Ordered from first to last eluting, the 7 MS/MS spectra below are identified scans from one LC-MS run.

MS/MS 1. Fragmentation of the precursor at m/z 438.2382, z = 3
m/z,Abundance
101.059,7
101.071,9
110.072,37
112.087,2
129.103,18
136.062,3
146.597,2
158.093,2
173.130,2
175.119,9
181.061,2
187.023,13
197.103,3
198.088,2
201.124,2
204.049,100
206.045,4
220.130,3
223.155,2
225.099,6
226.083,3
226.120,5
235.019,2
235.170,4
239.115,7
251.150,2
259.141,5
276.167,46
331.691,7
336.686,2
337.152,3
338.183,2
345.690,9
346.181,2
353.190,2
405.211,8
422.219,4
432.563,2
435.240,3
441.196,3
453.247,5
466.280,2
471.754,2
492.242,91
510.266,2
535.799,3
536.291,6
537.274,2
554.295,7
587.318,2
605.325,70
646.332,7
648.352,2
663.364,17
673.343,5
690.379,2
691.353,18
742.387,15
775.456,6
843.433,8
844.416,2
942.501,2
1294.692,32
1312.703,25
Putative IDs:
1. QNKVTHLSETR, probability 99%
Share of listed intensity explained: 61%
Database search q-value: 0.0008
Protein: Phosphatidylinositide phosphatase SAC2 (INPP5F, Q9Y2H2)
Residues the ladder does not order: Q1-N2
Explained peaks:
mz,ion
101.07,a1
110.07,imm. H
112.09,imm. R-NH3
158.09,y1-NH3
173.13,int. VT-CO
175.12,y1
201.12,int. VT
223.16,int. HL-CO
225.10,b2-H2O
226.08,b2-NH3
239.12,int. TH
251.15,int. HL
259.14,y2-NH3
276.17,y2
338.18,int. VTH
345.69,b6-H2O++
346.18,b6-NH3++
353.19,b3-H2O
405.21,y3
422.22,y7++
432.56,p-NH3+++
453.25,b4-NH3
466.28,int. KVTH
471.75,y8++
492.24,y4
510.27,b9-H2O++
535.80,y9++
554.30,b5-NH3
587.32,y5-H2O
605.33,y5
691.35,b6-NH3
742.39,y6
843.43,y7
942.50,y8
1312.70,p

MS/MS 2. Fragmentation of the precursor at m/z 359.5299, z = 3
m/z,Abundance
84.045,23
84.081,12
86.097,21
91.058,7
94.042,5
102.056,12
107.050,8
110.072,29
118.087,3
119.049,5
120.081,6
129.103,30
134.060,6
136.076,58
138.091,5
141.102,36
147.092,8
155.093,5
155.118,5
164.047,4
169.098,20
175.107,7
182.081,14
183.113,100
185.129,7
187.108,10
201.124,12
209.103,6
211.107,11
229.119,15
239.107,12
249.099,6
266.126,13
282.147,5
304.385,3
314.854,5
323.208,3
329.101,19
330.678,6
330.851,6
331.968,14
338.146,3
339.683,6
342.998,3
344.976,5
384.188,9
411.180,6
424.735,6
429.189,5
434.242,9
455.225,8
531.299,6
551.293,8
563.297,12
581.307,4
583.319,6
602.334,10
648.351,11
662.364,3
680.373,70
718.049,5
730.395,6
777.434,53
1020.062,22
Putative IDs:
1. EVAPPKAHEV, probability 99%
Share of listed intensity explained: 28%
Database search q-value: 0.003
Residues the ladder does not order: E1-V2, A3-P4, H8-E9
Explained peaks:
mz,ion
84.05,imm. E-H2O
84.08,imm. K-NH3
102.06,a1
110.07,imm. H
118.09,y1
201.12,a2
211.11,b2-H2O
229.12,b2
282.15,b3-H2O
323.21,int. PPK
338.15,int. AHE
384.19,y3
424.74,y8++
455.23,y4
563.30,int. PKAHE
583.32,y5
662.36,y6-H2O
680.37,y6

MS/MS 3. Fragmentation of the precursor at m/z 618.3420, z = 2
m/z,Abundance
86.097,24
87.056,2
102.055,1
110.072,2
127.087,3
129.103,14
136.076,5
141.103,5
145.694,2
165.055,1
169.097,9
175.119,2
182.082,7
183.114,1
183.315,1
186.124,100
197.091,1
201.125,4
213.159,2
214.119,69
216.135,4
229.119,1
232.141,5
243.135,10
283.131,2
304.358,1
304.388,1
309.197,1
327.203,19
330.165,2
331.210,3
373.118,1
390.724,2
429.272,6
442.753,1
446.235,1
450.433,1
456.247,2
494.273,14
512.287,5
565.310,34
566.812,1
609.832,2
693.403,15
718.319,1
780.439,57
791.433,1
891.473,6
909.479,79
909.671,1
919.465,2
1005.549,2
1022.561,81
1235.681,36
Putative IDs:
1. NVIESKAYVGR, probability 99%
Share of listed intensity explained: 89%
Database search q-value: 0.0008
Protein: Dynactin subunit 6 (DCTN6, O00399)
Residues the ladder does not order: N1-V2
Explained peaks:
mz,ion
86.10,imm. L/I
87.06,a1
102.06,imm. E
136.08,imm. Y
175.12,y1
186.12,a2
197.09,b2-NH3
213.16,int. VI
214.12,b2
216.14,int. SK
232.14,y2
243.14,int. IE
309.20,b3-H2O
327.20,b3
330.17,int. IES
331.21,y3
390.72,y7++
446.24,y8-H2O++
456.25,b4
494.27,y4
565.31,y5
609.83,p-NH3++
693.40,y6
780.44,y7
891.47,y8-H2O
909.48,y8
1005.55,y9-NH3
1022.56,y9
1235.68,p

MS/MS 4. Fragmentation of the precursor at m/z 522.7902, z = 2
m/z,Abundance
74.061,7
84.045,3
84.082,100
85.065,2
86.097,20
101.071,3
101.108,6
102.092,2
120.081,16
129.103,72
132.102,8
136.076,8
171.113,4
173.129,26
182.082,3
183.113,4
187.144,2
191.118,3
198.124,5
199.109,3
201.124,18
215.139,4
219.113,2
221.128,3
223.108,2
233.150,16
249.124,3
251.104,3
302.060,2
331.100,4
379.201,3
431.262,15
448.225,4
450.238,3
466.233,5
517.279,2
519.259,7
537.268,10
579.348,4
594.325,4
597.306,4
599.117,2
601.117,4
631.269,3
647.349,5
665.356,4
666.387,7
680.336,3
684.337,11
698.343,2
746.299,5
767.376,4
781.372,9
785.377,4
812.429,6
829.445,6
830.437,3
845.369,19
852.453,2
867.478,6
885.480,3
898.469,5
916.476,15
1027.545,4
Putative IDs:
1. KSYSKAFTL, probability 99%
Share of listed intensity explained: 48%
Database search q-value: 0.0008
Protein: 2',3'-cyclic-nucleotide 3'-phosphodiesterase (CNP, P09543)
Residues the ladder does not order: none
Explained peaks:
mz,ion
74.06,imm. T
84.08,imm. K-NH3
86.10,imm. L/I
101.11,a1
120.08,imm. F
132.10,y1
136.08,imm. Y
198.12,b2-H2O
199.11,b2-NH3
215.14,y2-H2O
233.15,y2
379.20,b3
448.23,b4-H2O
450.24,y8-NH3++
466.23,b4
579.35,y5
594.33,b5
647.35,b6-H2O
665.36,b6
666.39,y6
812.43,b7
829.45,y7
898.47,y8-H2O
916.48,y8

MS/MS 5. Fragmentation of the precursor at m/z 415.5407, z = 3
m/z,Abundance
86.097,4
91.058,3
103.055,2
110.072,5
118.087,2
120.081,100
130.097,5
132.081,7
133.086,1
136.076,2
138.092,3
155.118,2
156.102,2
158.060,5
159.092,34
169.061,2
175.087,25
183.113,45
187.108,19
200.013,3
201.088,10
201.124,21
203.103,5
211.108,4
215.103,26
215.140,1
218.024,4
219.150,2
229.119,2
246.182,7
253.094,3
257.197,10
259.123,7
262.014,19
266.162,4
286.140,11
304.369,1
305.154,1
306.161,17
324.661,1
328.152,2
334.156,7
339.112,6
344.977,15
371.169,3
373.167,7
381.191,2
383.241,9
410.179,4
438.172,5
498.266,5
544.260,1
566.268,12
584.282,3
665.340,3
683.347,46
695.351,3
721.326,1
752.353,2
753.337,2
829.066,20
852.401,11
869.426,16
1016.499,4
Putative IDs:
1. EVFWGQDHKV, probability 99%
Share of listed intensity explained: 50%
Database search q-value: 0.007
Protein: Protein KHNYN (KHNYN, O15037)
Residues the ladder does not order: E1-V2, G5-Q6
Explained peaks:
mz,ion
110.07,imm. H
118.09,y1
120.08,imm. F
159.09,imm. W
201.12,a2
211.11,b2-H2O
229.12,b2
246.18,y2
253.09,int. DH
266.16,int. HK
305.15,y5-NH3++
306.16,int. FW-CO
334.16,int. FW
381.19,int. DHK
383.24,y3
438.17,int. GQDH
498.27,y4
544.26,b4-H2O
665.34,y6-H2O
683.35,y6
852.40,y7-NH3
869.43,y7
1016.50,y8

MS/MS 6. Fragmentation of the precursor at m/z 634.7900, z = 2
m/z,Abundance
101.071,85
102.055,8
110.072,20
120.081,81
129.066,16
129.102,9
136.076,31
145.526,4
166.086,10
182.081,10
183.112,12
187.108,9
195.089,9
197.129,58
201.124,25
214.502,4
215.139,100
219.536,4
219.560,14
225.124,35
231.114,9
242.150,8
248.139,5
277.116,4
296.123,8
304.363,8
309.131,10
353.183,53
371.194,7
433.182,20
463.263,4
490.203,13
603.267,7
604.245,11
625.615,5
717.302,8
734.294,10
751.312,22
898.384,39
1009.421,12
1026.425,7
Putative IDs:
1. EIQFFNGHNY, probability 99%
Share of listed intensity explained: 73%
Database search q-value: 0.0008
Protein: Bifunctional heparan sulfate N-deacetylase/N-sulfotransferase 1 (NDST1, P52848)
Residues the ladder does not order: E1-Q3
Explained peaks:
mz,ion
101.07,imm. Q
102.06,a1
110.07,imm. H
120.08,imm. F
136.08,imm. Y
182.08,y1
195.09,int. GH
215.14,a2
225.12,b2-H2O
242.15,int. IQ
296.12,y2
309.13,int. NGH
353.18,b3-H2O
371.19,b3
433.18,y3
490.20,y4
604.25,y5
734.29,y6-NH3
751.31,y6
898.38,y7
1009.42,y8-NH3

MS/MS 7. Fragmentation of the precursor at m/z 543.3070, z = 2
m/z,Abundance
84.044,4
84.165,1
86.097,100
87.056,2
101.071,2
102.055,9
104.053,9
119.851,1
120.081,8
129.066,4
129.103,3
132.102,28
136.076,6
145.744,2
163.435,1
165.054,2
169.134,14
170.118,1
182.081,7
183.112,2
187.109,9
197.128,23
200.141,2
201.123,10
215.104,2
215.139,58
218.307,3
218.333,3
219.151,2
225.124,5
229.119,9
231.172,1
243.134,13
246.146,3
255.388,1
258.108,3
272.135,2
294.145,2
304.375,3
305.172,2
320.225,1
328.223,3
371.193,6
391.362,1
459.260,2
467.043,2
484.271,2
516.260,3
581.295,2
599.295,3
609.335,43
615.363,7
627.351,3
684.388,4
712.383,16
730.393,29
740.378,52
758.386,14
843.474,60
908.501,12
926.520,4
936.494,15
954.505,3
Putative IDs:
1. EIIDRMPVI, probability 99%
Share of listed intensity explained: 83%
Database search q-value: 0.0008
Protein: Leucine-rich repeat and coiled-coil domain-containing protein 1 (LRRCC1, Q9C099)
Residues the ladder does not order: E1-I2
Explained peaks:
mz,ion
84.04,imm. E-H2O
86.10,imm. L/I
102.06,a1
104.05,imm. M
132.10,y1
169.13,int. PV-CO
197.13,int. PV
201.12,int. ID-CO
215.14,a2
225.12,b2-H2O
229.12,int. ID
231.17,y2
243.13,b2
272.14,int. DR
305.17,b5-H2O++
328.22,y3
459.26,y4
484.27,int. RMPV
516.26,int. IDRM
609.34,b5-H2O
615.36,y5
627.35,b5
712.38,y6-H2O
730.39,y6
740.38,b6-H2O
758.39,b6
843.47,y7
936.49,b8-H2O
954.51,b8

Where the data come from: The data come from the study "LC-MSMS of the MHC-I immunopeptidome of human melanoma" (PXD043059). The sample analysed here came from Homo sapiens. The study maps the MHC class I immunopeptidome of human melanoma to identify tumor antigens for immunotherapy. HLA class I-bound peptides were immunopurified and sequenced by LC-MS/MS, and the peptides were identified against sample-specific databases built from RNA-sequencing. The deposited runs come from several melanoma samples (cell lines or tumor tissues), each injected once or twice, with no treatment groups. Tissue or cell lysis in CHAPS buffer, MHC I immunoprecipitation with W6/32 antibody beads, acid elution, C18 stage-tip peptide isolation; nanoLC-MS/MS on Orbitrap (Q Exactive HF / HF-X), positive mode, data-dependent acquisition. Conditions of this sample: extract: MHC class I immunoprecipitated peptides. Peptides analyzed as is, no protease digest.